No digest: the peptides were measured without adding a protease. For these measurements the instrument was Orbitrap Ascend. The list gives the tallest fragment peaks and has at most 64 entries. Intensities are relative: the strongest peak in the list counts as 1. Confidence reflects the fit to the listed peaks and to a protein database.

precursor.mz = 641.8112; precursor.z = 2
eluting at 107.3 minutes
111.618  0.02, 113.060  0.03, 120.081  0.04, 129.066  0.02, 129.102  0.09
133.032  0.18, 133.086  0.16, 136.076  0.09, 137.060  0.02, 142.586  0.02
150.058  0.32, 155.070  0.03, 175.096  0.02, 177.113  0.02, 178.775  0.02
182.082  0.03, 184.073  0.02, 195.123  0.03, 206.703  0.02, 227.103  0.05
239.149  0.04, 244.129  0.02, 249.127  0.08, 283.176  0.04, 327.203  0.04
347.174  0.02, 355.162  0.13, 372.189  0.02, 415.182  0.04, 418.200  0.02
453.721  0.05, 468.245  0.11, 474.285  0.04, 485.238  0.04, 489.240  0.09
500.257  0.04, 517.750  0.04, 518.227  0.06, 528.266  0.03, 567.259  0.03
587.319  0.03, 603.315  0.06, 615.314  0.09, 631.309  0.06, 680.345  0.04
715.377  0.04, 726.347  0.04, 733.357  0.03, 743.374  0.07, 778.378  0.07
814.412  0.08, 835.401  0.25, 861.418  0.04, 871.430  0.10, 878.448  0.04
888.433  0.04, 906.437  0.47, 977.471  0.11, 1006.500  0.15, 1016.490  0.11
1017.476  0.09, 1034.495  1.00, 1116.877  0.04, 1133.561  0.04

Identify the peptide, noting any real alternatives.
YPEQLFGAAGVM (strong, 85%); else PYEQLFGAAGVM (very weak, 15%)

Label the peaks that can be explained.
{"120.08": "imm(F)", "129.07": "int(GA)", "136.08": "imm(Y)", "150.06": "y1", "227.10": "int(PE)", "249.13": "y2", "347.17": "int(FGAA)", "355.16": "int(PEQ)", "468.25": "int(PEQL)", "518.23": "b4", "603.32": "a5", "615.31": "int(PEQLF)", "631.31": "b5", "778.38": "b6", "835.40": "b7", "888.43": "b8-H2O", "906.44": "b8", "977.47": "b9", "1006.50": "a10", "1016.49": "b10-H2O", "1017.48": "b10-NH3", "1034.50": "b10", "1133.56": "b11"}